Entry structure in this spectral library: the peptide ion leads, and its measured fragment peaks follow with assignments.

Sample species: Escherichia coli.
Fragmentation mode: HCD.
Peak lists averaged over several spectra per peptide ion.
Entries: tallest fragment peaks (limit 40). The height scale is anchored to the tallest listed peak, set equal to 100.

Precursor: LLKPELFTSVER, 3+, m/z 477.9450
(120.081, 100) Imm-F
(129.102, 47)
(130.065, 7)
(130.086, 7)
(136.076, 48)
(143.118, 32)
(147.113, 12)
(157.133, 18)
(158.092, 7) y1-NH3
(159.091, 9)
(159.113, 8) internal-SV-CO
(161.092, 6)
(171.113, 9)
(173.128, 7)
(175.119, 46) y1
(185.128, 6)
(185.165, 15)
(187.108, 7) internal-SV
(199.108, 7) internal-PE-CO
(199.180, 25) a2
(201.123, 21)
(213.160, 7)
(217.137, 17)
(221.128, 6)
(223.155, 6)
(227.102, 16) internal-PE
(227.175, 8) b2
(251.150, 9)
(260.196, 8)
(304.161, 12) y2
(340.187, 16) internal-PEL
(346.224, 8)
(364.234, 6)
(403.230, 14) y3
(490.262, 39) y4
(581.366, 8) b5
(591.309, 49) y5
(694.451, 14) b6
(738.377, 11) y6
(1077.555, 7) y9
Confidence: near certain